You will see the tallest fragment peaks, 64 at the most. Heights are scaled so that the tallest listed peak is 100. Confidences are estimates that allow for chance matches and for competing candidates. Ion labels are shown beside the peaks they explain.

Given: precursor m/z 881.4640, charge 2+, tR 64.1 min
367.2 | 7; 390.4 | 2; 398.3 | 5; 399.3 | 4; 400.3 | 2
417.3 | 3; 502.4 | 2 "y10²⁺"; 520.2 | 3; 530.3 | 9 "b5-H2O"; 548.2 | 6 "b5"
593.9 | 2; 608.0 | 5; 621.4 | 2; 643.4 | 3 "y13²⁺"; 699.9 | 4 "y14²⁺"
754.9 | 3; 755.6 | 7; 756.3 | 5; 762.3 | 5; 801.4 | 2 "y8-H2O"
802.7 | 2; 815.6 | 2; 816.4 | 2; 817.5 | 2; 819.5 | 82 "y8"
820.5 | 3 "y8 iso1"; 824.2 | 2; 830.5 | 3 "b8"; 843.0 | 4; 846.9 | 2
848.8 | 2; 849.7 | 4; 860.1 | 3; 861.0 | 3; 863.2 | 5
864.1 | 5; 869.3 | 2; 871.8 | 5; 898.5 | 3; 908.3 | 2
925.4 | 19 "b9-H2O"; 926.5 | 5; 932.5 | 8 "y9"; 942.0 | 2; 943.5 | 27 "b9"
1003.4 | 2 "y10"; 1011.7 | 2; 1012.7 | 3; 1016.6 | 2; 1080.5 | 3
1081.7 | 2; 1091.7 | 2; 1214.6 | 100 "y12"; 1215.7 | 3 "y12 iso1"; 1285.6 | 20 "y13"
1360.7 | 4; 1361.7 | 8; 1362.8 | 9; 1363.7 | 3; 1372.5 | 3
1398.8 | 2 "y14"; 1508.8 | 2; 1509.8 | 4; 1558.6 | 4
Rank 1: YSILAPNAIPQGFADGK
How sure: 99%
Elemental formula: C81H124N20O24; Calculated monoisotopic mass: 1760.9097 Da; Mass error: +2.1 ppm; Matched intensity: 64%; Cleavages seen: 6 of 16; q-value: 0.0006; Precursor neutral mass: 1760.913 Da

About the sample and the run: The biological material was derived from Magallana gigas. Sample conditions: material: gill mitochondria. The protein sample was treated with trypsin for digestion. Tandem mass spectra were obtained by CID. Expect fragment mass errors of up to 0.5 m/z.